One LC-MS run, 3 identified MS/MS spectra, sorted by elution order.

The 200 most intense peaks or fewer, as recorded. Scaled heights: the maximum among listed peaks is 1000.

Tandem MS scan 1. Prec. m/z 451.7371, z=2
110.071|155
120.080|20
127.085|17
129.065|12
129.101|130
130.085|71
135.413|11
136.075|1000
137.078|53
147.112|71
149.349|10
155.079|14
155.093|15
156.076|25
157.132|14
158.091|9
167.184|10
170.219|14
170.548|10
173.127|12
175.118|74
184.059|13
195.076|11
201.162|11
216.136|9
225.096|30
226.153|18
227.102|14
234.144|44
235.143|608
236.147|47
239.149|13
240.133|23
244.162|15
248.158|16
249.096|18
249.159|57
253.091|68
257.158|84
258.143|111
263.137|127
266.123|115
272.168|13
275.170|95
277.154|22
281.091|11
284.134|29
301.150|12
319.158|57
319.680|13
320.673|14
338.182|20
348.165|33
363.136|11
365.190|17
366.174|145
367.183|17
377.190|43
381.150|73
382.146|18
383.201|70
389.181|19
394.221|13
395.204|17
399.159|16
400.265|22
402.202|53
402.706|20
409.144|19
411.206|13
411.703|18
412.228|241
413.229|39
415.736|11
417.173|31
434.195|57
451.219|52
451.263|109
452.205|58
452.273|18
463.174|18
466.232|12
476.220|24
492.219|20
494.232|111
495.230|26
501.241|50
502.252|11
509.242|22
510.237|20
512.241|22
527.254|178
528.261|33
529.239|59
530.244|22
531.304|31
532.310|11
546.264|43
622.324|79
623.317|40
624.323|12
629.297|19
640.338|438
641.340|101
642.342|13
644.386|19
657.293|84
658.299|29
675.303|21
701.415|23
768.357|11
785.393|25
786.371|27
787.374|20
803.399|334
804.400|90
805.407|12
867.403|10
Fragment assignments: [(110.071, "Imm-H"), (129.101, "y1-H2O"), (130.085, "y1-NH3"), (136.075, "Imm-Y"), (137.078, "Imm-Y isotope"), (147.112, "y1"), (225.096, "int(DH-CO)"), (235.143, "a2"), (236.147, "a2 isotope"), (249.159, "int(YL-CO)"), (253.091, "int(DH)"), (257.158, "y2-H2O"), (258.143, "y2-NH3"), (263.137, "b2"), (266.123, "int(HQ)"), (275.170, "y2"), (277.154, "int(YL)"), (320.673, "y5^2+"), (366.174, "int(LDH)"), (381.150, "int(DHQ)"), (395.204, "y3-NH3"), (402.202, "y6^2+"), (402.706, "y6^2+ isotope"), (412.228, "y3"), (413.229, "y3 isotope"), (494.232, "int(LDHQ)"), (495.230, "int(LDHQ) isotope"), (509.242, "y4-H2O"), (527.254, "y4"), (528.261, "y4 isotope"), (529.239, "int(YLDH)"), (530.244, "int(YLDH) isotope"), (622.324, "y5-H2O"), (623.317, "y5-NH3"), (624.323, "y5-NH3 isotope"), (640.338, "y5"), (641.340, "y5 isotope"), (642.342, "y5 2nd isotope"), (785.393, "y6-H2O"), (786.371, "y6-NH3"), (787.374, "y6-NH3 isotope"), (803.399, "y6"), (804.400, "y6 isotope"), (805.407, "y6 2nd isotope")]
Proposed peptide: VYLDHQK [0.99]
Cleavages seen: 6 of 6
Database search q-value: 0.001
Observed mass: 901.460 Da
Residues the ladder does not order: none

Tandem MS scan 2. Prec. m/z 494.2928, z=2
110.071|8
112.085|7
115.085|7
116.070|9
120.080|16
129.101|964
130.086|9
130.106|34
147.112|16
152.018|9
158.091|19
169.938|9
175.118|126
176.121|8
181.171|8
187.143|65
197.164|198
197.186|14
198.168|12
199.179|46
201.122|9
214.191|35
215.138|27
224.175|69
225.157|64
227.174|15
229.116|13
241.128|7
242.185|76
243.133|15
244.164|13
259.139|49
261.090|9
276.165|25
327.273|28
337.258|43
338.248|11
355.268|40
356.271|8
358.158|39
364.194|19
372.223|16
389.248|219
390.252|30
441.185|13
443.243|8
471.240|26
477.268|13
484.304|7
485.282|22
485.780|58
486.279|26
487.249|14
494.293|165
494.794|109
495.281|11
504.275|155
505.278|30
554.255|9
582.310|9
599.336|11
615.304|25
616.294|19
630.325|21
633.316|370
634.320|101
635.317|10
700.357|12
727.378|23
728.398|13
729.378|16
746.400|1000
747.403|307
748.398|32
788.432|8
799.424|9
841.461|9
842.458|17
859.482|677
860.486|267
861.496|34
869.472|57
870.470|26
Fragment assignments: [(112.085, "Imm-R-NH3"), (158.091, "y1-NH3"), (175.118, "y1"), (176.121, "y1 isotope"), (187.143, "int(LT-CO)"), (199.179, "int(LI-CO)"), (201.122, "int(DL-CO)"), (214.191, "a2"), (215.138, "int(LT)"), (224.175, "b2-H2O"), (225.157, "b2-NH3"), (227.174, "int(LI)"), (229.116, "int(DL)"), (242.185, "b2"), (243.133, "int(IE)"), (259.139, "y2-NH3"), (276.165, "y2"), (327.273, "a3"), (337.258, "b3-H2O"), (355.268, "b3"), (356.271, "b3 isotope"), (358.158, "int(IED)"), (372.223, "y3-NH3"), (389.248, "y3"), (390.252, "y3 isotope"), (471.240, "int(LIED)"), (485.282, "p-H2O^2+"), (485.780, "p-NH3^2+"), (486.279, "p-NH3^2+ isotope"), (487.249, "y4-NH3"), (494.293, "p^2+"), (494.794, "p^2+ isotope"), (504.275, "y4"), (505.278, "y4 isotope"), (582.310, "b5-NH3"), (599.336, "b5"), (615.304, "y5-H2O"), (616.294, "y5-NH3"), (633.316, "y5"), (634.320, "y5 isotope"), (729.378, "y6-NH3"), (746.400, "y6"), (747.403, "y6 isotope"), (842.458, "y7-NH3"), (859.482, "y7"), (860.486, "y7 isotope"), (861.496, "y7 2nd isotope")]
Proposed peptide: KLIEDLTR [0.99]
Cleavages seen: 7 of 7
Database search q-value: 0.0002
Observed mass: 986.571 Da
Residues the ladder does not order: none

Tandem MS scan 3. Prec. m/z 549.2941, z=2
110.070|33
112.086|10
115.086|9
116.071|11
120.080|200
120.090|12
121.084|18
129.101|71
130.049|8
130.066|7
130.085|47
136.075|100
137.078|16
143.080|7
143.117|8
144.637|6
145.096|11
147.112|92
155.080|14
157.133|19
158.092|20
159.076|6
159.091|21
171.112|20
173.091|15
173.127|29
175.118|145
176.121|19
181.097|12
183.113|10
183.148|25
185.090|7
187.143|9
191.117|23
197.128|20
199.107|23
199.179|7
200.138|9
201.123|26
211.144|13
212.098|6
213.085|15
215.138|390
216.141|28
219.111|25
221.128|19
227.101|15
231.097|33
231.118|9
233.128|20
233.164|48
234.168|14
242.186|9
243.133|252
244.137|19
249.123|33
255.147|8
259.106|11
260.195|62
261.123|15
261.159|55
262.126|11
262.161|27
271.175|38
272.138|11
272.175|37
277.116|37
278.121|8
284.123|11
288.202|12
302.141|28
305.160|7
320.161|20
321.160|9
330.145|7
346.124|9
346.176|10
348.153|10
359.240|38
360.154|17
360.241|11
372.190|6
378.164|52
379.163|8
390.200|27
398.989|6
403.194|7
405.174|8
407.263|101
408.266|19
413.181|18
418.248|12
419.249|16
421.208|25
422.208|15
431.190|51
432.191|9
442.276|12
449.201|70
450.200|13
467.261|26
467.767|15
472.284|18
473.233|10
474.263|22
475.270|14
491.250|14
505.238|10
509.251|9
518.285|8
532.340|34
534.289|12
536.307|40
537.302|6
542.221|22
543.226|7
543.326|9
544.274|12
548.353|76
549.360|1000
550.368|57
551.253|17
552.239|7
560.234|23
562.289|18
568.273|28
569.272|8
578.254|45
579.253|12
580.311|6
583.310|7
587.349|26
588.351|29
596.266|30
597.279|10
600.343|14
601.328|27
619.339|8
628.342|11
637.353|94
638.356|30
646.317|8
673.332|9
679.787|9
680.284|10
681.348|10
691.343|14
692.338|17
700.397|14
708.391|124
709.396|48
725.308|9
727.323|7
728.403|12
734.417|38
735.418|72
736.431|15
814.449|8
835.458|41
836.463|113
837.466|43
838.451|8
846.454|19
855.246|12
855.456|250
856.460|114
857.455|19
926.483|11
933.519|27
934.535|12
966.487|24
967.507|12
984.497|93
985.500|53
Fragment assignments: [(120.080, "Imm-F"), (121.084, "Imm-F isotope"), (129.101, "y1-H2O"), (130.085, "y1-NH3"), (145.096, "int(AT-CO)"), (147.112, "y1"), (155.080, "int(AT-H2O)"), (173.091, "int(AT)"), (191.117, "int(FA-CO)"), (213.085, "int(TE-H2O)"), (215.138, "a2"), (216.141, "a2 isotope"), (219.111, "int(FA)"), (231.097, "int(TE)"), (233.164, "int(FL-CO)"), (234.168, "int(FL-CO) isotope"), (242.186, "y2-H2O"), (243.133, "b2"), (244.137, "b2 isotope"), (249.123, "int(EF-CO)"), (259.106, "int(EF-H2O)"), (260.195, "y2"), (261.159, "int(FL)"), (277.116, "int(EF)"), (278.121, "int(EF) isotope"), (320.161, "int(FAT)"), (330.145, "int(EFA-H2O)"), (348.153, "int(EFA)"), (360.154, "int(TEF-H2O)"), (372.190, "b3-H2O"), (378.164, "int(TEF)"), (390.200, "b3"), (407.263, "y3"), (408.266, "y3 isotope"), (449.201, "int(EFAT)"), (491.250, "int(TEFL)"), (534.289, "a5"), (536.307, "y4"), (544.274, "b5-H2O"), (562.289, "b5"), (619.339, "y5-H2O"), (637.353, "y5"), (638.356, "y5 isotope"), (708.391, "y6"), (709.396, "y6 isotope"), (855.456, "y7"), (856.460, "y7 isotope"), (966.487, "y8-H2O"), (984.497, "y8"), (985.500, "y8 isotope")]
Proposed peptide: IEFATEFLK [0.99]
Cleavages seen: 8 of 8
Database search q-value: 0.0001
Observed mass: 1096.574 Da
Residues the ladder does not order: none
Likely co-fragmented peptide: YPTFIDALR (2+, m/z 548.29): y1 175.118, b2 261.123, y2 288.202, y3 359.240, y4 474.263, y5 587.349, y6 734.417, y7 835.458

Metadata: The protease used was trypsin. For these measurements the instrument was Orbitrap Exploris 480 and fragmentation was done by HCD.